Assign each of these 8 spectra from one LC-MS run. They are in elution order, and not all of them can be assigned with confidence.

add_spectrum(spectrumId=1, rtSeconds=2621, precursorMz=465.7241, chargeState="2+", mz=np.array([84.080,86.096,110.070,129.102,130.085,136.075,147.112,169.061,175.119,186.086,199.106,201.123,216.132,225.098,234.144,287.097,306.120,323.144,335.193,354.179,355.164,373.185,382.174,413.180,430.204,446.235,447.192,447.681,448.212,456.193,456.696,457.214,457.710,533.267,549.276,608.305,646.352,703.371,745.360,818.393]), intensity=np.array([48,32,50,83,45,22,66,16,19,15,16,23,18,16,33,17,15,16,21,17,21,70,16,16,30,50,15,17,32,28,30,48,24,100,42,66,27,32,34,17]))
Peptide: ANHSWTSK
Conf.: confident, 99%
Assigned peaks: {"84.080": "imm K-17", "110.070": "imm H", "129.102": "y1-18", "130.085": "y1-17", "147.112": "y1", "169.061": "b2-17", "186.086": "b2", "216.132": "y2-18", "225.098": "internal-HS", "234.144": "y2", "306.120": "b3-17", "323.144": "b3", "335.193": "y3", "373.185": "y6^2+", "430.204": "y7^2+", "457.214": "precursor-17^2+", "608.305": "y5", "745.360": "y6"}

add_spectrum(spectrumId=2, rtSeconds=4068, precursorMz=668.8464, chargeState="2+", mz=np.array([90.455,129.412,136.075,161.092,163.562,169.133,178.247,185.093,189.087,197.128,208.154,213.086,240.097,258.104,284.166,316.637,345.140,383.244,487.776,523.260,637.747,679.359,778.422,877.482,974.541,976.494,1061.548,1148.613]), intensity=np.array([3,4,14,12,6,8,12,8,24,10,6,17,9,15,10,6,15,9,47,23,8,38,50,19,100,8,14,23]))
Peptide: TSSSPVVK[+27.9949]SFNR
Conf.: probable, 90%
Assigned peaks: {"161.092": "a2", "169.133": "internal-PV-28", "185.093": "internal-SP", "189.087": "b2", "197.128": "internal-PV", "258.104": "b3-18", "345.140": "b4-18", "487.776": "y8^2+", "523.260": "y4", "679.359": "y5", "778.422": "y6", "877.482": "y7", "974.541": "y8", "1148.613": "y10"}

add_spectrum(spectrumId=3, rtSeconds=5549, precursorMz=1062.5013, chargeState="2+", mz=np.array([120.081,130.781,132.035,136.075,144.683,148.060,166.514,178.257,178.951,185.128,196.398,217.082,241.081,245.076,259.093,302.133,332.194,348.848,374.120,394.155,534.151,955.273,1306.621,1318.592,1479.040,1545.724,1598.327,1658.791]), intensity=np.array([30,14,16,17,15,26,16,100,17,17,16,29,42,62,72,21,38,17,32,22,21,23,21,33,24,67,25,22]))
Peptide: YTEAIDLDSTQSIYFSNR selected as M+1
Conf.: possible, 60%
Runners-up: other, possible, 40%
Assigned peaks: {"120.081": "imm F", "136.075": "imm Y", "394.155": "b3", "1545.724": "y13", "1658.791": "y14"}

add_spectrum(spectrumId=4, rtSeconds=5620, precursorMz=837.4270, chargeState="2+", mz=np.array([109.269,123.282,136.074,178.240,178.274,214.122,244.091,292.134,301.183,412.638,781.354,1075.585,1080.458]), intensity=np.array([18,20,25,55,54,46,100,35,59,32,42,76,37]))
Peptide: NELNQLNAFLDTPGK
Conf.: possible, 60%
Runners-up: other, possible, 40%
Assigned peaks: {"244.091": "b2", "301.183": "y3", "1075.585": "y10"}

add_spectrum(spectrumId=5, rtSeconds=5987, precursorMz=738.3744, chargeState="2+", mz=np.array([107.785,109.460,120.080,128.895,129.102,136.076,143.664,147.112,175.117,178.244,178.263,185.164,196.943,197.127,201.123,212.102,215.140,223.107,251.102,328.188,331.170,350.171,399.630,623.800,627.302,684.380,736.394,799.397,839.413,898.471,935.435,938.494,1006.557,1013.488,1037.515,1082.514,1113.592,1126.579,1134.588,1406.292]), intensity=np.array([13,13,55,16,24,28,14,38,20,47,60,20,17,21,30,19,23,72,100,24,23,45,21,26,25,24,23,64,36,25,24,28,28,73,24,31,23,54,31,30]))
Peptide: SYVIDVN[+0.9840]GFSFVK
Conf.: confident, 98%
Assigned peaks: {"120.080": "imm F", "129.102": "y1-18", "136.076": "imm Y", "147.112": "y1", "223.107": "a2", "251.102": "b2", "328.188": "internal-VID", "350.171": "b3", "684.380": "y6", "799.397": "y7", "898.471": "y8", "1013.488": "y9", "1126.579": "y10"}

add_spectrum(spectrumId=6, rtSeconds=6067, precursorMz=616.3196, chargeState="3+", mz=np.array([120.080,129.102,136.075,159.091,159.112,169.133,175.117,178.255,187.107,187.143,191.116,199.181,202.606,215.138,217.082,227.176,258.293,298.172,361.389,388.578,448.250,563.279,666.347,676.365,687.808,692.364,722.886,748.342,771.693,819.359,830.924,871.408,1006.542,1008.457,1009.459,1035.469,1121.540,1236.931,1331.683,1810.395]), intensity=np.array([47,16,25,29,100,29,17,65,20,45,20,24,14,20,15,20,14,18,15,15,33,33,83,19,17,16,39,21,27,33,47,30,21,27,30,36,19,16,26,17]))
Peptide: SVSELPILHQDWLN[-17.0265]GR
Conf.: unlikely, 25%
Runners-up: SVSELPILHQ[-17.0265]DWLNGR, unlikely, 15%; other, possible, 60%
Assigned peaks (top candidate): {"159.091": "imm W", "159.112": "a2", "175.117": "y1", "187.107": "b2", "666.347": "y11^2+", "722.886": "y12^2+", "830.924": "y14^2+", "871.408": "y7", "1008.457": "y8", "1009.459": "y8 13C", "1121.540": "y9", "1331.683": "y11"}

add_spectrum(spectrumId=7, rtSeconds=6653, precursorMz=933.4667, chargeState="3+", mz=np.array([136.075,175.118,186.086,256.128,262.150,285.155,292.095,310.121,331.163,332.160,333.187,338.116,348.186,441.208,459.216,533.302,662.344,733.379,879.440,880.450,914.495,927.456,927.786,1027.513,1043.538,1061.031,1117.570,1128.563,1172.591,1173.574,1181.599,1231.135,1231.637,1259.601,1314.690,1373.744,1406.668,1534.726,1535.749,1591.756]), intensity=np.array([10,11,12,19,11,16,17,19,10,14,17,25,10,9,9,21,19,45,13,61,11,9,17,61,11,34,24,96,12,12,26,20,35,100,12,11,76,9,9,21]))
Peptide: none found

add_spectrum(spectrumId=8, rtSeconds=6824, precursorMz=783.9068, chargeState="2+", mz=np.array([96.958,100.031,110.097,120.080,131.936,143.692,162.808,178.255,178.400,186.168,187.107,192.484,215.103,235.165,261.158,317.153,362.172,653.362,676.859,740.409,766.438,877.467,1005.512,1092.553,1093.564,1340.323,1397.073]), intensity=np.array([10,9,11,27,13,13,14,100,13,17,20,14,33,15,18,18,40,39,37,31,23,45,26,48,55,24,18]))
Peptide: DVFLSQHFFTGLR
Conf.: likely, 75%
Runners-up: other, unlikely, 25%
Assigned peaks: {"120.080": "imm F", "187.107": "a2", "215.103": "b2", "261.158": "internal-FL", "362.172": "b3", "676.859": "y11^2+", "740.409": "y6", "877.467": "y7", "1092.553": "y9", "1093.564": "y9 13C"}

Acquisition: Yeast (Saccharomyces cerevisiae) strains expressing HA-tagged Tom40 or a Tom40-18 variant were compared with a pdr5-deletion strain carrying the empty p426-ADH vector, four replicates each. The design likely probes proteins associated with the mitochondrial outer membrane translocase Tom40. The sample: organism: Saccharomyces cerevisiae. For digestion, trypsin was used. Fragmented using HCD.